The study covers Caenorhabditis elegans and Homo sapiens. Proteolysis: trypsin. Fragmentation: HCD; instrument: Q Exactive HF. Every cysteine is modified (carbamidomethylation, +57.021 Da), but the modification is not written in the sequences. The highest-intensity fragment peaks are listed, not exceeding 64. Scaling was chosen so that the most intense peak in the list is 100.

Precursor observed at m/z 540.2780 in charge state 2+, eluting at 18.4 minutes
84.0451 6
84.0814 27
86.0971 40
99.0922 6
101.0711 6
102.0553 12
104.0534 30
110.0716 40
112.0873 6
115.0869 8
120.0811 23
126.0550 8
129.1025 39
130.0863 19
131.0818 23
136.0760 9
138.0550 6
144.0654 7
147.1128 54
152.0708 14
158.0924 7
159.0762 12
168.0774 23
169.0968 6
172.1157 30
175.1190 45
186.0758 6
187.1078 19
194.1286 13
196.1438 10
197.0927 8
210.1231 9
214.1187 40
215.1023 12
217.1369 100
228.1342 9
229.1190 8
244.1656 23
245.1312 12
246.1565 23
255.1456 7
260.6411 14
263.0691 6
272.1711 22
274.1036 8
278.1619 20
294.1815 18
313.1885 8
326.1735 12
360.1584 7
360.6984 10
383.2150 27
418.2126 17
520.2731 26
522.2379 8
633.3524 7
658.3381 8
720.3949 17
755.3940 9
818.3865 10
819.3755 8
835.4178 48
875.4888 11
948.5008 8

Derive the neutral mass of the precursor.
Using (m/z − 1.00728) × 2, the mass is 1078.541 Da.

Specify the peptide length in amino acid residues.
Length: 9 residues.

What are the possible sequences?
MIDSLHHAR
ID confidence: 99%

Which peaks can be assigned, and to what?
86.0971 L/I immonium
104.0534 M immonium
110.0716 H immonium
112.0873 R-NH3 immonium
158.0924 y(1)-NH3
175.1190 y(1)
217.1369 a(2)
229.1190 int ID
245.1312 b(2)
246.1565 y(2)
260.6411 y(4)^2
360.1584 b(3)
360.6984 y(6)^2
383.2150 y(3)
418.2126 y(7)^2
520.2731 y(4)
633.3524 y(5)
720.3949 y(6)
818.3865 y(7)-NH3
835.4178 y(7)
948.5008 y(8)

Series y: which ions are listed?
y1, y2, y3, y4, y5, y6, y7 and y8.